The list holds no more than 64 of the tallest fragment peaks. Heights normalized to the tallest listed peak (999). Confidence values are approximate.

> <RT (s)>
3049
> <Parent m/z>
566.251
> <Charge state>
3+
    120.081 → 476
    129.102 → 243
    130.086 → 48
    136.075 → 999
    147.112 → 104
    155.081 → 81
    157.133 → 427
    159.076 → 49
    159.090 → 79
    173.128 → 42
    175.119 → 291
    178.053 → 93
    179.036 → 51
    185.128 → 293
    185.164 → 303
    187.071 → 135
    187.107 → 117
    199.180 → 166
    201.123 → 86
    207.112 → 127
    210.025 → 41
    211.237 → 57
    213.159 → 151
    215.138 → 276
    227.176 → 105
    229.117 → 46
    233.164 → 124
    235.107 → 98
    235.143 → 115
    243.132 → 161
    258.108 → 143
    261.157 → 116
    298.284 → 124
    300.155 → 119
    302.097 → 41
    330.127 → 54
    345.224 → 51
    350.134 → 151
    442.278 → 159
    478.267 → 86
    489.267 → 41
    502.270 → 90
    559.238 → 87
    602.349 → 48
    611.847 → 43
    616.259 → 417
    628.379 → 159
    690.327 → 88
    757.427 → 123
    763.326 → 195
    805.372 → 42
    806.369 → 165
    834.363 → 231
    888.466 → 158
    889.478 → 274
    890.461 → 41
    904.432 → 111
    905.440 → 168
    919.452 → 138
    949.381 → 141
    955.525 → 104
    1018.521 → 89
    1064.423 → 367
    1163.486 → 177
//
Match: LADAYVDDAFGSC(cam)HR
P(correct): 99%
Molecular formula: C72H105N21O25S | Matched intensity: 51% | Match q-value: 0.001 | Cleavage: one end was not made by the enzyme | Residues the ladder does not order: L1-A2, A4-Y5, S12-H14
Fragment annotation: 120.081 is imm. F, 136.075 is imm. Y, 157.133 is a2, 159.076 is int AD-CO, 175.119 is y1, 185.128 is b2, 187.071 is int AD, 207.112 is int AY-CO, 235.107 is int AY, 258.108 is int ADA, 300.155 is b3, 302.097 is int DDA, 330.127 is int VDD, 350.134 is int DAY, 559.238 is y4, 616.259 is y5, 763.326 is y6, 834.363 is y7, 949.381 is y8, 1064.423 is y9, 1163.486 is y10

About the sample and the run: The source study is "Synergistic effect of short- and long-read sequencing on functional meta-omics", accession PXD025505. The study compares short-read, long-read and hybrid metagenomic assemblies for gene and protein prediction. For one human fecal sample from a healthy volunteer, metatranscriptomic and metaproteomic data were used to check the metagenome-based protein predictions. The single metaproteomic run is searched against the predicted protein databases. Enzyme used for proteolysis: trypsin. Measured on Q Exactive HF.